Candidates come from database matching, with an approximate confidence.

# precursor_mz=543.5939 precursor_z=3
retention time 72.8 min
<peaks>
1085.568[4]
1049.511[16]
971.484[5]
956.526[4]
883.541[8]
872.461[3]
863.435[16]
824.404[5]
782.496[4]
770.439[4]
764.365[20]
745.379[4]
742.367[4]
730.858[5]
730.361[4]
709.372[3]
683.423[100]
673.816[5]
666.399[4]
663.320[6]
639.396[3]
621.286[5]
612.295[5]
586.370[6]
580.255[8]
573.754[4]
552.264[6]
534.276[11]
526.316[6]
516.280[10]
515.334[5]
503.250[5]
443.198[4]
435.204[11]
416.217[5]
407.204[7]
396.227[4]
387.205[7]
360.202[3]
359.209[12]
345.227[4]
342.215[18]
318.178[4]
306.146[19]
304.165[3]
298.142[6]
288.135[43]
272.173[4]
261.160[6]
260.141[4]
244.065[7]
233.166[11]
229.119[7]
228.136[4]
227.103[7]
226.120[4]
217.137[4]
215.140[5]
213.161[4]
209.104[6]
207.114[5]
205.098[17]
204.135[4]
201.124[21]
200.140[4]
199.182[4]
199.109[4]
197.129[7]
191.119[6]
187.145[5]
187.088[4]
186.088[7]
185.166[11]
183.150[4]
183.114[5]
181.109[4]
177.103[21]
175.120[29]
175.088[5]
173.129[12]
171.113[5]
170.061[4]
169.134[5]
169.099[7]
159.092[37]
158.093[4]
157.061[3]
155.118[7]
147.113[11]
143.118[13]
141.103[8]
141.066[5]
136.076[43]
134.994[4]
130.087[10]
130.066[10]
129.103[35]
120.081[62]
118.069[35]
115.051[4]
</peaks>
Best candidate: MPE(+14.02)AHWVTEVMER
Est. probability: 85%
Mods: methylation on E3
Elemental formula: C71H109N19O21S2
Calculated mass: 1627.7487 Da
Mass error: +6.9 ppm
Intensity explained: 17%
Bonds covered: 9 of 12
Order taken from the database: M1-A4
Peak identities:
immonium W	159.09
y1	175.12
y6	764.37
y8	1049.51
y7	863.44
y4	534.28
y3	435.20
b5	580.26
a5	552.26
y5	663.32
y1-NH3	158.09
b4	443.20
y2	304.17

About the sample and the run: The study covers Candidatus Kuenenia stuttgartensis and Candidatus Brocadia sapporoensis. Sample details: material: enrichment culture biomass. Digest: trypsin. Precursors were fragmented using HCD; instrument: Q Exactive.